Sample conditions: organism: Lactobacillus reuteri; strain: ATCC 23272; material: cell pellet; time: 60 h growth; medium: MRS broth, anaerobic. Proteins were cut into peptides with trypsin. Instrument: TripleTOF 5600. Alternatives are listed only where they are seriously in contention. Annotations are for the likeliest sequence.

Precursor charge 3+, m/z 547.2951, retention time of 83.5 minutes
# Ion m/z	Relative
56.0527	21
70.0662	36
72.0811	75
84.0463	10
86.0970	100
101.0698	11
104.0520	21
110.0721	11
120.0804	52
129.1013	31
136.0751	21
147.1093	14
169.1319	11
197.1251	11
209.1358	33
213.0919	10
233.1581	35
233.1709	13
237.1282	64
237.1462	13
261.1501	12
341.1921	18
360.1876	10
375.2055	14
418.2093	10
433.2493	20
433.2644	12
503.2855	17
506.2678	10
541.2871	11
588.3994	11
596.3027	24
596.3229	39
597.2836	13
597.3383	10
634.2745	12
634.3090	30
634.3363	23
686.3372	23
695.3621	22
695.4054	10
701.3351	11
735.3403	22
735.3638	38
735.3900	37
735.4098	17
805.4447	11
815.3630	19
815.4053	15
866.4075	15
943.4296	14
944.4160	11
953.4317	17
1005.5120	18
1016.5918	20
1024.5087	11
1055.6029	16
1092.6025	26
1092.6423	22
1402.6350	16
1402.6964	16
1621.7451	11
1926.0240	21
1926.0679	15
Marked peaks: immonium E-H2O 84.0463 | immonium L/I 86.0970 | immonium M 104.0520 | immonium F 120.0804 | y(1)-H2O 129.1013 | y(1) 147.1093 | int NFI 375.2055 | b(4) 503.2855 | precursor-H2O+++ 541.2871 | y(11)-NH3++ 634.3090 | y(5) 634.3363 | y(6) 735.3638 | y(7) 866.4075 | y(8) 953.4317 | y(9) 1024.5087
Proposed peptide: IKNFIASMTMENLK
How sure: 0.99
Also possible: none found
Chemical formula: C72H122N18O21S2
Theoretical neutral mass: 1638.8473 Da
Backbone bonds with an ion: 7 of 13
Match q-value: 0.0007
Observed mass: 1638.863 Da
Order not fixed by the main ion series: I1-F4, M10-L13